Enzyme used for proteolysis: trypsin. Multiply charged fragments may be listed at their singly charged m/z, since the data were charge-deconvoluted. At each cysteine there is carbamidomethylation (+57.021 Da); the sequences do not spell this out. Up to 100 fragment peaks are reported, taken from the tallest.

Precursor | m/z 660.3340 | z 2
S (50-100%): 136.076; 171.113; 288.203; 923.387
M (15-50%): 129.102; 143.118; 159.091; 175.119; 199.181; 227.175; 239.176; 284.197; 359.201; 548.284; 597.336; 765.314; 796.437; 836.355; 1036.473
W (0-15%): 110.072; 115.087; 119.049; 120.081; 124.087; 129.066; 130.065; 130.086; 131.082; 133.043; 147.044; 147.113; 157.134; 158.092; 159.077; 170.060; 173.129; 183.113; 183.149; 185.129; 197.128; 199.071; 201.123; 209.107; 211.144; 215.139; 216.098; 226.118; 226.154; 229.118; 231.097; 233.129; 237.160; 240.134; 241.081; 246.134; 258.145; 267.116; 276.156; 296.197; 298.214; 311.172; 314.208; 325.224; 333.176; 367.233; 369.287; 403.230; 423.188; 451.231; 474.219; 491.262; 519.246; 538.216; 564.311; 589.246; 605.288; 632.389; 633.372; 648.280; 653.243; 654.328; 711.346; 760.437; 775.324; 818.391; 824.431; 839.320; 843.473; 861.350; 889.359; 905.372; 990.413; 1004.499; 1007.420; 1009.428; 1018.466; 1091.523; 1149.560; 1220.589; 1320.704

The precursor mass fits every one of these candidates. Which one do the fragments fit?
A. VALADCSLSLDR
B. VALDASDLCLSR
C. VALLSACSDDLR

Option C. Matched b and y fragment ions: 7 for A, 6 for B and 12 for C.

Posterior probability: 99%
Fragment assignments:
| m/z | ion |
|---|---|
| 175.12 | y1+ |
| 288.20 | y2+ |
| 403.23 | y3+ |
| 605.29 | y5+ |
| 765.31 | y6+ |
| 836.36 | y7+ |
| 923.39 | y8+ |
| 1036.47 | y9+ |
| 1149.56 | y10+ |
| 1220.59 | y11+ |
| 171.11 | b2+ |
| 284.20 | b3+ |
| 158.09 | y1-NH3+ |
| 905.37 | y8-H2O+ |
| 1018.47 | y9-H2O+ |
| 143.12 | a2+ |
| 131.08 | SA-CO internal |
| 157.13 | AL-CO internal |
| 159.08 | SA internal |
| 173.13 | LS-CO internal |
| 183.11 | LS-H2O internal |
| 185.13 | AL internal |
| 199.18 | LL-CO internal |
| 201.12 | LS internal |
| 227.18 | LL internal |
| 229.12 | DL internal |
| 296.20 | LLS-H2O internal |
| 298.21 | ALL internal |
| 314.21 | LLS internal |
| 133.04 | imm(C(cam)) |